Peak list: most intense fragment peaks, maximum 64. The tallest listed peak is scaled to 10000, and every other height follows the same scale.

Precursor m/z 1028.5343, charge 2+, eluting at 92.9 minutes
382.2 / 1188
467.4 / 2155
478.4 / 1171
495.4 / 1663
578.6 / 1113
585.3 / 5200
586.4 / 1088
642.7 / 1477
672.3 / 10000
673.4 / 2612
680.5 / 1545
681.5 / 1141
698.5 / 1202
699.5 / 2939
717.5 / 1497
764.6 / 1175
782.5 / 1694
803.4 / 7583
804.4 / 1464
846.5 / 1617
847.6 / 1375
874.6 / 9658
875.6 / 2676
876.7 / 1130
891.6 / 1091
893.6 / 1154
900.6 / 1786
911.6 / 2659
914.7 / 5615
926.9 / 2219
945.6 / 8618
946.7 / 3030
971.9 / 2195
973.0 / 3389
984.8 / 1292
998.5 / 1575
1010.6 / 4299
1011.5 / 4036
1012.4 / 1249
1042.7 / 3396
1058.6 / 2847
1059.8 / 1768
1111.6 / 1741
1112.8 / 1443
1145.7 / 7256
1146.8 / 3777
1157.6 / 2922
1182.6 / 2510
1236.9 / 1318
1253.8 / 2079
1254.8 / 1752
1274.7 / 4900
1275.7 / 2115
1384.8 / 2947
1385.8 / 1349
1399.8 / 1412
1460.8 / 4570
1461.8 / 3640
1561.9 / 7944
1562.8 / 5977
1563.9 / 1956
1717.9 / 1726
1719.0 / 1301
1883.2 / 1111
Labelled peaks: a5 at 467.4, b5-NH3 at 478.4, b5 at 495.4, b6-H2O at 578.6, y5 at 585.3, y5 isotope at 586.4, y6 at 672.3, y6 isotope at 673.4, b7-H2O at 764.6, b7 at 782.5, y7 at 803.4, y7 isotope at 804.4, y8 at 874.6, y8 isotope at 875.6, b8-H2O at 893.6, b8 at 911.6, y17-H2O++ at 914.7, y9 at 945.6, y9 isotope at 946.7, b9 at 998.5, y10 at 1058.6, b10 at 1111.6, y11 at 1145.7, y11 isotope at 1146.8, b11 at 1182.6, b12 at 1253.8, b12 isotope at 1254.8, y12 at 1274.7, y12 isotope at 1275.7, b13 at 1384.8, b13 isotope at 1385.8, y13 at 1460.8, y13 isotope at 1461.8, y14 at 1561.9, y14 isotope at 1562.8, y16 at 1717.9, y16 isotope at 1719.0
Rank 1: LPQGVTWESLAAMSPEAIR
Match probability: 99%
Mods: none
Formula: C91H146N24O28S
Calculated monoisotopic mass: 2055.0459 Da
Backbone bonds with an ion: 11 of 18
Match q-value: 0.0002
Protein: Cytochrome c (MXAN_5402, Q1D1C4)
Order taken from the database: L1-Q3, G4-V5, P15-R19

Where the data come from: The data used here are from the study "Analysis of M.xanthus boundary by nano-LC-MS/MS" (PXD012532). Taxonomy: Myxococcus xanthus DK 1622. Recorded for this sample: strain: DK1622; material: colony cells from interaction zone; medium: CTT agar (1.5%); pairing: wild type with wild type (non-boundary); genotype: wild type. Cleavage enzyme: trypsin. MS2 spectra: CID, acquired on LTQ Orbitrap Velos. Fragment masses are of low resolution, good to about 0.5 m/z.